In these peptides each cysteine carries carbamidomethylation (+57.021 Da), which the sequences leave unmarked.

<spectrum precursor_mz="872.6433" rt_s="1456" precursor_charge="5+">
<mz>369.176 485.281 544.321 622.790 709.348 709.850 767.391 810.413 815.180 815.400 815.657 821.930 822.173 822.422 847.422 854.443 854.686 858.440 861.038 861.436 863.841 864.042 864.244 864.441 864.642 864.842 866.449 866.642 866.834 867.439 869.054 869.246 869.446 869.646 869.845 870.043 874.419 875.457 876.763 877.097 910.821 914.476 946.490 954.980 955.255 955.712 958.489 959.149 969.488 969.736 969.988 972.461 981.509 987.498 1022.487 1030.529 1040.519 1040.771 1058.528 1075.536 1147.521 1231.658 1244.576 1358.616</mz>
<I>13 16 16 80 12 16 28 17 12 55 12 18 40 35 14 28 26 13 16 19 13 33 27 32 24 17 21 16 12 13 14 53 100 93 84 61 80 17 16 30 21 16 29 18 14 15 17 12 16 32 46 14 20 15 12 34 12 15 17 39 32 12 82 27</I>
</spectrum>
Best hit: IASGRPYNPSMSRPDAWGVTK(+28.03)GAAELMQQK(+28.03)EATTEQQLR
Conf.: unlikely, 35%
Peak identities: y4 at 544.321 | y7 at 875.457 | y8 at 946.490 | y9 at 1075.536 | y10 at 1231.658 | y14++ at 866.449 | y18++ at 1030.529 | y24+++ at 910.821 | y26+++ at 981.509 | b5 at 485.281 | b13++ at 709.348 | b15++ at 815.400 | b18++ at 972.461 | b21+++ at 767.391 | b25+++ at 876.763 | b26+++ at 914.476 | y7-NH3 at 858.440 | y9-NH3 at 1058.528 | b12-NH3 at 1244.576 | b12-NH3++ at 622.790 | precursor-H2O^5 at 869.054 | precursor-NH3^5 at 869.246 | b13++ iso1 at 709.850 | precursor-NH3^5 iso1 at 869.446 | precursor-NH3^5 iso2 at 869.646 | precursor-NH3^5 iso3 at 869.845 | b25+++ iso1 at 877.097

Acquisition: Material from Mus musculus was analysed. Conditions of this sample: strain: C57BL/6; material: liver; health: healthy adult male; extract: tryptic and Lys-C peptides; mix: light and heavy dimethyl-labelled liver digest 1:1. Digest: trypsin. The instrument in this experiment was Q Exactive.